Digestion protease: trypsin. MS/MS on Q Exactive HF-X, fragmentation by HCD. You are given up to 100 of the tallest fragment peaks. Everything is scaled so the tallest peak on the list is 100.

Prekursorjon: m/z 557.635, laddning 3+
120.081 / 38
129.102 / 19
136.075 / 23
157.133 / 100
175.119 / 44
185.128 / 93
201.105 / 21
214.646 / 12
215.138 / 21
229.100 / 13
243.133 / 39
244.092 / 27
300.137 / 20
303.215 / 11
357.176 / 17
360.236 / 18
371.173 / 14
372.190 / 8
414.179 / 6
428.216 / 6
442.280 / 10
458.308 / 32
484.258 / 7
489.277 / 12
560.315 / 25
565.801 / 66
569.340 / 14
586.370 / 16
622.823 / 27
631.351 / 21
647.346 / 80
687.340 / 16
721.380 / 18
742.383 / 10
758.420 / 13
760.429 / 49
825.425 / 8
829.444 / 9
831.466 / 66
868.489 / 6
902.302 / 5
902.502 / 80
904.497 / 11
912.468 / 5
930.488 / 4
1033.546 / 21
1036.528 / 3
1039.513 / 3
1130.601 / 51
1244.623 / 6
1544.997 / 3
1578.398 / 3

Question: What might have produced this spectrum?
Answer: LAIENPMAALSAEGKR
Posterior probability: 99%
Alternative assignments: none

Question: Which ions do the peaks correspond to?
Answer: 157.13 a2, 175.12 y1, 185.13 b2, 201.11 internal-PM-CO, 215.14 internal-IE-CO, 229.10 internal-PM, 243.13 internal-IE, 244.09 internal-EN, 300.14 internal-PMA, 303.22 y2, 357.18 internal-IEN, 360.24 y3, 371.17 internal-PMAA, 414.18 internal-NPMA, 428.22 internal-AIEN, 484.26 internal-PMAAL, 489.28 y4, 560.32 y5, 565.80 y11^2, 622.82 y12^2, 647.35 y6, 687.34 y13^2, 760.43 y7, 831.47 y8, 902.50 y9, 1033.55 y10, 1130.60 y11